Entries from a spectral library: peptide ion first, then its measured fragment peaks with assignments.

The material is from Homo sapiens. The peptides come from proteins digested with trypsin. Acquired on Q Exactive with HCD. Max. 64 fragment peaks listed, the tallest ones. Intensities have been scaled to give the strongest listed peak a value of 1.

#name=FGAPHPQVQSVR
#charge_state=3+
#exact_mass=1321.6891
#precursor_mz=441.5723
m/z = 129.102 intensity = 0.218
m/z = 130.086 intensity = 0.076
m/z = 136.075 intensity = 0.135
m/z = 141.102 intensity = 0.158
m/z = 143.118 intensity = 0.058
m/z = 147.112 intensity = 0.084
m/z = 158.093 intensity = 0.092 assignment = y1-NH3
m/z = 159.076 intensity = 0.061
m/z = 166.061 intensity = 0.156
m/z = 167.081 intensity = 0.065
m/z = 169.097 intensity = 0.067
m/z = 170.081 intensity = 0.062
m/z = 172.108 intensity = 0.076 assignment = y3-H2O 2+
m/z = 173.128 intensity = 0.075
m/z = 175.119 intensity = 0.454 assignment = y1
m/z = 177.101 intensity = 0.074 assignment = a2
m/z = 187.108 intensity = 1.000
m/z = 187.143 intensity = 0.141
m/z = 189.086 intensity = 0.054
m/z = 196.144 intensity = 0.062
m/z = 197.128 intensity = 0.101
m/z = 200.103 intensity = 0.113
m/z = 201.123 intensity = 0.091
m/z = 205.097 intensity = 0.176 assignment = b2
m/z = 207.125 intensity = 0.153
m/z = 215.103 intensity = 0.084
m/z = 221.103 intensity = 0.086
m/z = 226.118 intensity = 0.099 assignment = GAP internal
m/z = 235.119 intensity = 0.338
m/z = 274.187 intensity = 0.502 assignment = y2
m/z = 299.652 intensity = 0.114
m/z = 310.176 intensity = 0.077
m/z = 329.146 intensity = 0.079
m/z = 334.164 intensity = 0.074
m/z = 335.182 intensity = 0.088
m/z = 338.181 intensity = 0.088
m/z = 348.159 intensity = 0.058
m/z = 363.174 intensity = 0.093
m/z = 388.232 intensity = 0.099
m/z = 389.214 intensity = 0.077
m/z = 407.234 intensity = 0.100 assignment = y7 2+
m/z = 410.704 intensity = 0.059
m/z = 419.711 intensity = 0.072
m/z = 420.211 intensity = 0.073
m/z = 431.727 intensity = 0.100
m/z = 432.224 intensity = 0.061
m/z = 447.232 intensity = 0.078
m/z = 475.764 intensity = 0.089 assignment = y8 2+
m/z = 501.244 intensity = 0.171
m/z = 523.272 intensity = 0.055
m/z = 524.291 intensity = 0.173 assignment = y9 2+
m/z = 555.269 intensity = 0.960
m/z = 573.300 intensity = 0.064
m/z = 588.322 intensity = 0.269 assignment = y11 2+
m/z = 598.297 intensity = 0.122
m/z = 606.300 intensity = 0.074
m/z = 638.351 intensity = 0.108
m/z = 639.292 intensity = 0.106
m/z = 695.311 intensity = 0.166
m/z = 722.308 intensity = 0.139
m/z = 737.360 intensity = 0.057
m/z = 813.459 intensity = 0.798 assignment = y7
m/z = 837.334 intensity = 0.201
m/z = 950.520 intensity = 0.063 assignment = y8
Confidence: 99%